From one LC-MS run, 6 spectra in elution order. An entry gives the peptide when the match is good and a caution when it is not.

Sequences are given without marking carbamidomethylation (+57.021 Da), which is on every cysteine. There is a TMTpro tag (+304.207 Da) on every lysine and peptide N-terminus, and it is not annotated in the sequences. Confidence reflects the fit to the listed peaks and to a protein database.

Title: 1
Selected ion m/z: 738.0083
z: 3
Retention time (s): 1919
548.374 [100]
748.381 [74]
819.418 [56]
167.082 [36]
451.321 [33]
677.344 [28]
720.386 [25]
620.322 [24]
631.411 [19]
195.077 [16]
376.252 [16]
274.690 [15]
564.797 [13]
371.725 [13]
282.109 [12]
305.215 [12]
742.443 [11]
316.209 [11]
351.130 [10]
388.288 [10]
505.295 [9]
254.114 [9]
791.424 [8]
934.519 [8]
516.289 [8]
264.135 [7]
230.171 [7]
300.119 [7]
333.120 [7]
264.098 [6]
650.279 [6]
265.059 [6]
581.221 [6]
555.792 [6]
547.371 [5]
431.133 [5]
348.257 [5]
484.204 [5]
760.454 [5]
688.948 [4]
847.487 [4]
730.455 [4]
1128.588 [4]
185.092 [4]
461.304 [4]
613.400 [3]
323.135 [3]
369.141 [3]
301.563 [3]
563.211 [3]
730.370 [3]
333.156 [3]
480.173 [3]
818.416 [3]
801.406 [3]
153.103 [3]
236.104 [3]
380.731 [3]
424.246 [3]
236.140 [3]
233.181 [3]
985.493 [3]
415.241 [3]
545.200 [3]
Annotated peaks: PS-H2O internal = 167.082, PS internal = 185.092, PS[Phospho] internal = 265.059, y2++ = 274.690, intact tag = 305.215, y3-H3PO4++ = 316.209, a1 = 348.257, b1 = 376.252, y4-H3PO4++ = 380.731, y5-H3PO4++ = 424.246, y1 = 451.321, b2 = 505.295, y7-H3PO4++ = 516.289, y2 = 548.374, b3 = 620.322, y3-H3PO4 = 631.411, b4 = 677.344, a5 = 720.386, b5-H2O = 730.370, b5 = 748.381, y4-H3PO4 = 760.454, a6 = 791.424, b6-H2O = 801.406, b6 = 819.418, y5-H3PO4 = 847.487, y6-H3PO4 = 934.519, b8-H3PO4 = 985.493
Rank 1: AEDGAAPS[Phospho]PSSET[Phospho]PK
Posterior probability: 0.99
Modifications: phosphorylation on S8 and phosphorylation on T13
Calculated monoisotopic mass: 2210.9995 Da
Error: +1.6 ppm
Organism: Mus musculus
Order not shown by the fragments: P7-T13

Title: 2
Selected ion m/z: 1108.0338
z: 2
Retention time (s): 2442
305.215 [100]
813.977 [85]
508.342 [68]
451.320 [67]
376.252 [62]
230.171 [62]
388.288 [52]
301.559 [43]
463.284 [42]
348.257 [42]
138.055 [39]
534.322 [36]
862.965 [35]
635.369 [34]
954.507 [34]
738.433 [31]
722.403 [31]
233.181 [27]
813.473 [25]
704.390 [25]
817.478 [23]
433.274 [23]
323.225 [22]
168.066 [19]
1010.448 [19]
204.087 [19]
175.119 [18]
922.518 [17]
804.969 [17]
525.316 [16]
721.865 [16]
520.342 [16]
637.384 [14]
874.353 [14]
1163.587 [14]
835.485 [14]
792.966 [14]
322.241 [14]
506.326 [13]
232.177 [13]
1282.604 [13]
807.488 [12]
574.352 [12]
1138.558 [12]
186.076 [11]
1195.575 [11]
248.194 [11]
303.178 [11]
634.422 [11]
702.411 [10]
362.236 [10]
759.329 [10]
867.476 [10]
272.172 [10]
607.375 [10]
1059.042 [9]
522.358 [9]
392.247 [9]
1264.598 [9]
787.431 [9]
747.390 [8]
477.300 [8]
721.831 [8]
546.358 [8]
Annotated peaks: intact tag = 305.215, a1 = 348.257, b1 = 376.252, y1 = 451.320, b2 = 463.284, a3 = 506.326, y2 = 508.342, b3 = 534.322, a4 = 607.375, b4 = 635.369, y3 = 637.384, b5-H2O = 704.390, b5 = 722.403, y4 = 738.433, a6 = 807.488, b6-H2O = 817.478, b6 = 835.485, y5 = 867.476, b7 = 922.518, y6 = 954.507, precursor-H3PO4++ = 1059.042, y8-H3PO4 = 1138.558, b10-H3PO4 = 1163.587, y9-H3PO4 = 1195.575, y10-H3PO4 = 1282.604
Rank 1: ASATSLSGS[Phospho]DSETEGK
Posterior probability: 0.98
Modifications: phosphorylation on S9
Calculated monoisotopic mass: 2214.0550 Da
Error: -0.9 ppm
Order not shown by the fragments: G8-D10

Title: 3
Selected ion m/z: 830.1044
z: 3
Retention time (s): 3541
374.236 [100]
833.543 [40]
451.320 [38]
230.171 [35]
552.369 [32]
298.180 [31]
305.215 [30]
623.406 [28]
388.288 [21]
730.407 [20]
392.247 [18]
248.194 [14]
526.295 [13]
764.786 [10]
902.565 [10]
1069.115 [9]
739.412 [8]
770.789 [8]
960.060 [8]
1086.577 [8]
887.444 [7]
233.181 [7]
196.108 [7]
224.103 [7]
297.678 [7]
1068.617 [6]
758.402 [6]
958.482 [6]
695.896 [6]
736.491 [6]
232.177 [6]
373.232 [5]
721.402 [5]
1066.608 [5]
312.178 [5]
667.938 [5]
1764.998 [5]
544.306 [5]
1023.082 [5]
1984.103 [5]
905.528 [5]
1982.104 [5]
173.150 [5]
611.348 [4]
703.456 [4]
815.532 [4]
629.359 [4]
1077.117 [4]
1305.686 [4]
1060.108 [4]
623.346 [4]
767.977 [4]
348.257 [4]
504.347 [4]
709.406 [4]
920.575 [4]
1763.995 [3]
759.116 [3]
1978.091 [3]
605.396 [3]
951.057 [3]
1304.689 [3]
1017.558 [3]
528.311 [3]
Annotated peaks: intact tag = 305.215, y1 = 451.320, b3-H3PO4 = 528.311, y2 = 552.369, y3-H2O = 605.396, y3 = 623.406, b4-H3PO4 = 629.359, y7-H3PO4++ = 667.938, b8-H3PO4++ = 695.896, y8-H3PO4++ = 703.456, y4 = 736.491, b5-H3PO4 = 758.402, y9-H3PO4++ = 767.977, y5-H2O = 815.532, y5 = 833.543, b6-H3PO4 = 887.444, y6-H3PO4 = 902.565, b7-H3PO4 = 958.482, y13-H3PO4++ = 960.060
Rank 1: S[Phospho]PGTEEAKS[Phospho]PLATK
Posterior probability: 0.95
Modifications: phosphorylation on S1 and phosphorylation on S9
Calculated monoisotopic mass: 2487.2845 Da
Error: +2.8 ppm
Organism: Mus musculus
Order not shown by the fragments: S1-S9

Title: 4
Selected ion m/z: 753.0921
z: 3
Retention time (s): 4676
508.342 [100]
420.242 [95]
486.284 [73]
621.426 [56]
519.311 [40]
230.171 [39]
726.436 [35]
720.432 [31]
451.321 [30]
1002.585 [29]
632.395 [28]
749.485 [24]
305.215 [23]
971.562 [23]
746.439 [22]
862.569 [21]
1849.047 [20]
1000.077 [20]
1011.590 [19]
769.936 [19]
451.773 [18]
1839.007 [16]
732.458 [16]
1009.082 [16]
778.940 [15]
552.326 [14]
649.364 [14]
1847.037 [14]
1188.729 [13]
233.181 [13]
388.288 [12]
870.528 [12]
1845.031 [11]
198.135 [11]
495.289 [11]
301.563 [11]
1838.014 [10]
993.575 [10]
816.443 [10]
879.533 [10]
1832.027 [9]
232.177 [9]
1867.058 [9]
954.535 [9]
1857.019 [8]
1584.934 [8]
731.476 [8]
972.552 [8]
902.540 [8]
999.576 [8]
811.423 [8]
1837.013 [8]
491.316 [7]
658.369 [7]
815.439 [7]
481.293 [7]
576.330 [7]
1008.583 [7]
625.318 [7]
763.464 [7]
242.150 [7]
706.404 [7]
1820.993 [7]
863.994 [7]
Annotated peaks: QL internal = 242.150, intact tag = 305.215, b1 = 420.242, y1 = 451.321, b5++ = 451.773, b6-H3PO4++ = 486.284, a2 = 491.316, y2 = 508.342, b2 = 519.311, y3 = 621.426, b8-H2O++ = 625.318, b3 = 632.395, b9-H3PO4++ = 649.364, precursor-H3PO4+++ = 720.432, y4-H2O = 731.476, y4-NH3 = 732.458, b4 = 746.439, y4 = 749.485, b11-H3PO4++ = 769.936, y5 = 862.569, y13-H3PO4++ = 870.528, b5 = 902.540, b6-H3PO4 = 971.562, y8 = 1188.729, y13-NH3 = 1820.993, y13 = 1838.014, y13 isotope = 1839.007
Rank 1: DVINRS[Phospho]PTQLQLGK
Posterior probability: 0.98
Modifications: phosphorylation on S6
Calculated monoisotopic mass: 2256.2488 Da
Error: +2.5 ppm
Organism: Mus musculus
Order not shown by the fragments: P7-Q9

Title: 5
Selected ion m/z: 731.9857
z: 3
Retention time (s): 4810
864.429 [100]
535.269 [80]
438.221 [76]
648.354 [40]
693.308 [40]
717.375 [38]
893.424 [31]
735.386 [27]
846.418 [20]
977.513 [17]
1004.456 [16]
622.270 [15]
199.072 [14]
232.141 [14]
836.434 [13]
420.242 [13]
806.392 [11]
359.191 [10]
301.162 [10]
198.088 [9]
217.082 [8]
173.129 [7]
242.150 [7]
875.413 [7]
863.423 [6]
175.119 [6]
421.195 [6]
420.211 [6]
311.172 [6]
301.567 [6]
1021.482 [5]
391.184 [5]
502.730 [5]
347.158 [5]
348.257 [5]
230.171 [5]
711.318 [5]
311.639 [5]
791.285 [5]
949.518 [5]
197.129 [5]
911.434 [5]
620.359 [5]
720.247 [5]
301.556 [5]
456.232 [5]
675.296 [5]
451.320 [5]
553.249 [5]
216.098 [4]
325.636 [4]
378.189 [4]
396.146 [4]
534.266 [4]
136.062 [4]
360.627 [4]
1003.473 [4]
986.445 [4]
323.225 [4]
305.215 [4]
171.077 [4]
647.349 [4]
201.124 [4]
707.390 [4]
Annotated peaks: IS-CO internal = 173.129, y1 = 175.119, QS-H2O internal = 198.088, SE-H2O internal = 199.072, IS internal = 201.124, QS internal = 216.098, SE internal = 217.082, y2 = 232.141, IQ internal = 242.150, y3-H3PO4 = 301.162, intact tag = 305.215, y6-H3PO4++ = 360.627, y7-H3PO4++ = 396.146, b1 = 420.242, y4-H3PO4 = 438.221, b2 = 535.269, y5-H3PO4 = 553.249, a3 = 620.359, b3 = 648.354, a4 = 707.390, b4-H2O = 717.375, y6-H3PO4 = 720.247, b4 = 735.386, y7-H3PO4 = 791.285, a5 = 836.434, b5-H2O = 846.418, b5 = 864.429, a6 = 949.518, b6 = 977.513
Rank 1: DDISEIQSLAS[Phospho]DHS[Phospho]GR
Posterior probability: 0.95
Modifications: phosphorylation on S11 and phosphorylation on S14
Calculated monoisotopic mass: 2192.9313 Da
Error: +1.8 ppm
Organism: Mus musculus
Order not shown by the fragments: Q7-S14

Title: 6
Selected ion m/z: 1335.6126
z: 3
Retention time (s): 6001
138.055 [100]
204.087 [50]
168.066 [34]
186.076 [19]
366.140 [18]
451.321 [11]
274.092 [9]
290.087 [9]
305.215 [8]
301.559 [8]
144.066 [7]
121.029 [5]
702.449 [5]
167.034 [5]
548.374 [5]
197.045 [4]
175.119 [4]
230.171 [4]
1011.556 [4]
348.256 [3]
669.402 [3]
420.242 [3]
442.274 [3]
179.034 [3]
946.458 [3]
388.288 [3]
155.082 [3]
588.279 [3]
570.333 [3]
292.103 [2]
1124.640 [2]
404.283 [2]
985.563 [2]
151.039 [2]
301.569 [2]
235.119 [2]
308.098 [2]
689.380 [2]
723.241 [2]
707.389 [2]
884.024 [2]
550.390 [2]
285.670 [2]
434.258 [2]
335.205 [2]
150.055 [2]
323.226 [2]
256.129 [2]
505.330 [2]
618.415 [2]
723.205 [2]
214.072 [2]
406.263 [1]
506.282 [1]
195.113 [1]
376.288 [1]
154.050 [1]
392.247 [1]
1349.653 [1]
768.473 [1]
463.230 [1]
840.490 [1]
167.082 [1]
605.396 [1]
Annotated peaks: y1 = 175.119, b2++ = 285.670, intact tag = 305.215, b3++ = 335.205, b1 = 442.274, b6++ = 506.282, b2 = 570.333, y4 = 588.279, b3 = 669.402, b4 = 768.473, b6 = 1011.556, b7 = 1124.640
Rank 1: HQVVQDLPPANTFVGTGDTTSTGSEQYS[Phospho]DYSYR
Posterior probability: 0.15
Not ruled out: HQVVQDLPPANTFVGTGDTTSTGS[Phospho]EQYSDYSYR, 0.15; HQVVQDLPPANTFVGTGDTTS[Phospho]TGSEQYSDYSYR, 0.10; HQVVQDLPPANTFVGTGDTTSTGSEQY[Phospho]SDYSYR, 0.10; none of these, 0.50

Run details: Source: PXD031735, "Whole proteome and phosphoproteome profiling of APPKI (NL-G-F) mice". Sample organism: Mus musculus. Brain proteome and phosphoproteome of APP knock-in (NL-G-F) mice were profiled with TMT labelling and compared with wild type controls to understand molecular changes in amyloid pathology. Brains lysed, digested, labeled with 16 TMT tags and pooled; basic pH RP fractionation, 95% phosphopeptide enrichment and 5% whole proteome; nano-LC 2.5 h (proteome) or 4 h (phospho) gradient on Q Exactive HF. Recorded for this sample: material: brain. The proteins underwent trypsin digestion. Fragmentation: HCD; instrument: Q Exactive HF.